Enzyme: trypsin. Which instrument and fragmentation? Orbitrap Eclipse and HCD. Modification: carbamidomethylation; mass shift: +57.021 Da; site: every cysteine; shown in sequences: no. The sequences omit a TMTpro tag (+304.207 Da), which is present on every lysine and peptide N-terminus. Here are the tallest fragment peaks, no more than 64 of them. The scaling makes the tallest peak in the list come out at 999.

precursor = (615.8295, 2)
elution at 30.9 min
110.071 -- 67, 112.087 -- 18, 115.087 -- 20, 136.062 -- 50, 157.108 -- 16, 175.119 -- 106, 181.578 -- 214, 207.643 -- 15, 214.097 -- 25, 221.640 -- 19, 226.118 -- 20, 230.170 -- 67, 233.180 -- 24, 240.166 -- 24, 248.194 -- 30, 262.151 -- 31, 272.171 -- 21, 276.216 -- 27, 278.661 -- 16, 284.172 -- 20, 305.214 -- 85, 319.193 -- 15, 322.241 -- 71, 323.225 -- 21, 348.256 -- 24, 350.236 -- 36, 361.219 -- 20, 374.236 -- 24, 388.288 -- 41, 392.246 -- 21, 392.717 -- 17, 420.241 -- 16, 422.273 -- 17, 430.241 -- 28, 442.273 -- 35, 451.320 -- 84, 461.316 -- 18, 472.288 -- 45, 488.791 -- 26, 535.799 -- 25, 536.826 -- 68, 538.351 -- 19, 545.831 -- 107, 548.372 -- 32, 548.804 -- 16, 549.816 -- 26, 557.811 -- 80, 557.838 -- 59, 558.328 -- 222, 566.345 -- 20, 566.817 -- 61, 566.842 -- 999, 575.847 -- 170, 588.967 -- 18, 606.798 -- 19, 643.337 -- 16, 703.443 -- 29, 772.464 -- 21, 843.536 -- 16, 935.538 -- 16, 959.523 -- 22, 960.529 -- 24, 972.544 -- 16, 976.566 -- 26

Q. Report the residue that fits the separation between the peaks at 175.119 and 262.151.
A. The gap comes to 87.032. The residue that fits is serine (S), residue mass 87.032.

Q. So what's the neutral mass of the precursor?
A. 1229.644 Da, from (m/z − 1.00728) × 2.

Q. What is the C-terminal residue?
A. R, arginine.

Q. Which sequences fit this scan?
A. {"RLES[+79.9663]VSR": 0.99}

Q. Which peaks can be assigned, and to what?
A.
y1: 175.119
y2: 262.151
y3: 361.219
b1: 461.316
b3: 703.443
y1-H2O: 157.108
y4-H3PO4: 430.241
b4-H3PO4: 772.464
precursor-H3PO4(2+): 566.842
immonium R-NH3: 112.087
whole tag: 305.214

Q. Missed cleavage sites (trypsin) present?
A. Yes, 1: after R1.

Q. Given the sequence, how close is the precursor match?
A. The error is -0.8 ppm, given a calculated m/z of 615.8300.

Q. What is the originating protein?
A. Multidrug resistance-associated protein 1 (Abcc1, O35379), residues 1139 to 1145; it is shared, with other genes numbering 1.

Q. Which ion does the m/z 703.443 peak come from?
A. m/z 703.443 is b3: the first 3 residues (RLE), charge 1+.